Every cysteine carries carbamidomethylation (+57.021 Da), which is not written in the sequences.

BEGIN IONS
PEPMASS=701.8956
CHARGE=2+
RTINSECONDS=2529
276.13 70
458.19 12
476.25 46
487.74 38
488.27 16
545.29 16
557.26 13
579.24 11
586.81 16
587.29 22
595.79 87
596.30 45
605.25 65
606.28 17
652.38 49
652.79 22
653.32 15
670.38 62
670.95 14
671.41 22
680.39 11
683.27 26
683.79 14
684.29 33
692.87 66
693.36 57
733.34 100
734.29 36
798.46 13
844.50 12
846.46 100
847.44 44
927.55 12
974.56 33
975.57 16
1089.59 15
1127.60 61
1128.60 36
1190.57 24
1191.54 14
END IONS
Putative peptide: VLTDKLKEAETR
Confidence in the match: confident
Mods: none
Calculated monoisotopic mass: 1401.7827 Da
Share of listed intensity explained: 76%
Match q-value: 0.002
Order taken from the database: A9-E10, T11-R12
Interpreted peaks: 846.46 (y7), 733.34 (y6), 595.79 (y10^2), 276.13 (y2), 692.87 (precursor-H2O^2), 605.25 (y5), 670.38 (b6), 1127.60 (b10), 476.25 (y4), 847.44 (y7 isotope), 487.74 (y8^2), 1128.60 (b10 isotope), 734.29 (y6 isotope), 974.56 (y8), 1190.57 (y10), 652.79 (y11^2), 587.29 (y5-H2O), 606.28 (y5 isotope), 545.29 (y9^2), 586.81 (y10-H2O^2), 975.57 (y8 isotope), 1089.59 (y9), 1191.54 (y10 isotope), 557.26 (b5), 798.46 (b7), 458.19 (y4-H2O), 927.55 (b8)

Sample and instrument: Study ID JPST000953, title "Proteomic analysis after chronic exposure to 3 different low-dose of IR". The peptides result from digestion with trypsin. Low-resolution MS/MS; allow 0.5 m/z on fragment masses.